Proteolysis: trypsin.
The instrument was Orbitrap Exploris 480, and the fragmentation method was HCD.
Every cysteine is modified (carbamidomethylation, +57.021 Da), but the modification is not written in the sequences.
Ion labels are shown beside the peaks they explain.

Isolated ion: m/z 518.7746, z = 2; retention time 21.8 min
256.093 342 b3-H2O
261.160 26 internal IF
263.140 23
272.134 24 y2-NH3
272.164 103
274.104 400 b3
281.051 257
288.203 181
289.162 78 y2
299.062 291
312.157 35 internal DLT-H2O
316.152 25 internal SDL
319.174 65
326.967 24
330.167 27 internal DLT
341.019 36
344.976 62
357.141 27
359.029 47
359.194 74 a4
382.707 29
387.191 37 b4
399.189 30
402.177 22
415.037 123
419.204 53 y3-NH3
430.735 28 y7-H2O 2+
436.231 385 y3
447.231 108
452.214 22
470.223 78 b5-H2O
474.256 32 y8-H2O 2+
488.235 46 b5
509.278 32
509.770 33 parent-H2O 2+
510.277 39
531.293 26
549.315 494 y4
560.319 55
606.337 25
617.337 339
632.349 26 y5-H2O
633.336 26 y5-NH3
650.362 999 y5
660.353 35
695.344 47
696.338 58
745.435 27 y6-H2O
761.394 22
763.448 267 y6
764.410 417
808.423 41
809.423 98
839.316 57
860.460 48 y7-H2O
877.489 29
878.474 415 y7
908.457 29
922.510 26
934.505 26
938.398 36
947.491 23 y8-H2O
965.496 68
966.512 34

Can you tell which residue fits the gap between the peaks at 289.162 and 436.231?
The spacing comes out at 147.069. That corresponds to phenylalanine (F), residue mass 147.068.

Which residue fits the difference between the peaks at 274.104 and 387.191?
The step is 113.087; leucine or isoleucine (L/I) has residue mass 113.084 and matches it.

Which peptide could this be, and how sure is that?
1) ASDLTIFNR (firm)
Probably co-isolated: TGLFGIQGSR, 2+, precursor 518.28. Ions: y3 (319.174), y4 (447.231), y5 (560.319), y6 (617.337), y7 (764.410), y8 (877.489), y9 (934.505)